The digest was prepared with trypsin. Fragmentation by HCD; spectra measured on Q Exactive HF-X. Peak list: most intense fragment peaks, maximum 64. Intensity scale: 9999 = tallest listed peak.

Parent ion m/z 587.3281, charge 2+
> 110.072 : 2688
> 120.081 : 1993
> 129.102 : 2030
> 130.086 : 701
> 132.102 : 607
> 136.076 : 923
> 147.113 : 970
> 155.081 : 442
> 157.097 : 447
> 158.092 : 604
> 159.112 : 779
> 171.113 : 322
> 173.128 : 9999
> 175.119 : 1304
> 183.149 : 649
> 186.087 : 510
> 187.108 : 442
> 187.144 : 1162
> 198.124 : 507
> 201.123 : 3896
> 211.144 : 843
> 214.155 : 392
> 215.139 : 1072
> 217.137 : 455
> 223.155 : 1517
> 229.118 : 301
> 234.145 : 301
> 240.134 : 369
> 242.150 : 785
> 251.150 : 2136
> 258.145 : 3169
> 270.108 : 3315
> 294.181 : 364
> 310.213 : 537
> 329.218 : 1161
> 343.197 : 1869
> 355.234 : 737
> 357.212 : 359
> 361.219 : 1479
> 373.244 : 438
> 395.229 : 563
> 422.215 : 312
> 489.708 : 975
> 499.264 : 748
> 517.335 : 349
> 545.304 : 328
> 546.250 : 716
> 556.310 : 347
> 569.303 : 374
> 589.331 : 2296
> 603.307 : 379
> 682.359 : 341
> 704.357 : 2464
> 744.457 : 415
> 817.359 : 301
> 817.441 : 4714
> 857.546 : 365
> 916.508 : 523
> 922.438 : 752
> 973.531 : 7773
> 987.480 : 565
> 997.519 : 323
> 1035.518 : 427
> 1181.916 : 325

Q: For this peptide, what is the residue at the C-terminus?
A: R, arginine.

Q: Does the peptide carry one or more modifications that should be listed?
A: No modification to report.

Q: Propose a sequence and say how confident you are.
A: TVGVLDLDSVR
Estimated confidence: confident

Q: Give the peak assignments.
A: VG-CO internal at 129.102; VG internal at 157.097; y_1-NH3 at 158.092; SV-CO internal at 159.112; a_2 at 173.128; y_1 at 175.119; SV internal at 187.108; b_2 at 201.123; LD internal at 229.118; b_3-H2O at 240.134; b_3 at 258.145; a_4 at 329.218; b_4 at 357.212; y_3 at 361.219; y_5 at 589.331; y_6 at 704.357; y_7 at 817.441; y_8 at 916.508; y_9 at 973.531